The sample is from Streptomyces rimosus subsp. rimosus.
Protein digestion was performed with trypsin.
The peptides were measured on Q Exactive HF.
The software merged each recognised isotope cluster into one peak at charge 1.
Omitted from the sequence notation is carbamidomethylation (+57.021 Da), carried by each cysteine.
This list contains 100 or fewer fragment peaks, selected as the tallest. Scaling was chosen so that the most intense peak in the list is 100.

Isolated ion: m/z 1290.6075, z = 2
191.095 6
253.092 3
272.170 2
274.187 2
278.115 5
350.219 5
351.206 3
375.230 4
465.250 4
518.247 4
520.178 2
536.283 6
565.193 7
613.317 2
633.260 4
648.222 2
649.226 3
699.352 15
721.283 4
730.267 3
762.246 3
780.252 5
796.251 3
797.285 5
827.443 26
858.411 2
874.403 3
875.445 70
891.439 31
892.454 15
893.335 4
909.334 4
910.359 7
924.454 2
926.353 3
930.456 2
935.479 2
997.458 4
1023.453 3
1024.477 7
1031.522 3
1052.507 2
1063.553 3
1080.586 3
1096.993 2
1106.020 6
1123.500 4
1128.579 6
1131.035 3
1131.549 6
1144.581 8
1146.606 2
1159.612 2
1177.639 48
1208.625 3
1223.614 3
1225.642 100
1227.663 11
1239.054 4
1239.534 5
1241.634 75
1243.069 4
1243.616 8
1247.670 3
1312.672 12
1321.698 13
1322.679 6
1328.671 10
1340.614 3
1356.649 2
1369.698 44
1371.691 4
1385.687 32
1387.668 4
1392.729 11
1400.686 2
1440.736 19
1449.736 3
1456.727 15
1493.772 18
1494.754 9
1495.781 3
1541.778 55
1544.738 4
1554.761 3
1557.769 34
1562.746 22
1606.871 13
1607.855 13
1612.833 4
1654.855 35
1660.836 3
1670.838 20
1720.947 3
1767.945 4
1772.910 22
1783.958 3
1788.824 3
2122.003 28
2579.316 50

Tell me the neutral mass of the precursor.
A neutral mass of 2579.200 Da follows from (m/z − 1.00728) × 2.

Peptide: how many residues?
A total of 25 residues.

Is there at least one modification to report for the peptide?
Yes, it carries oxidation on M7.

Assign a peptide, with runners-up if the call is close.
YNDGDTM[Oxidation]IITAGSPPGVPGTTNMVR (confidence 95%)

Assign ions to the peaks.
274.187 = y2, 278.115 = b2, 351.206 = int. PPGV, 565.193 = b5, 613.317 = y12++, 648.222 = b6-H2O, 796.251 = b7-NH3, 858.411 = y8-NH3, 875.445 = y8, 909.334 = b8-NH3, 926.353 = b8, 1031.522 = y10, 1128.579 = y11, 1208.625 = y12-NH3, 1225.642 = y12, 1312.672 = y13, 1369.698 = y14, 1440.736 = y15, 1541.778 = y16, 1654.855 = y17, 1767.945 = y18

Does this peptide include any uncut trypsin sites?
No.

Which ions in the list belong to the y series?
y2, y8, y10, y11, y12, y13, y14, y15, y16, y17 and y18.

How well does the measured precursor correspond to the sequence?
Error +0.3 ppm vs. calculated m/z 1290.6071.

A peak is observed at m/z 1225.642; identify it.
The ion at m/z 1225.642 is y12, corresponding to the last 12 residues (PPGVPGTTNMVR), charge 1+.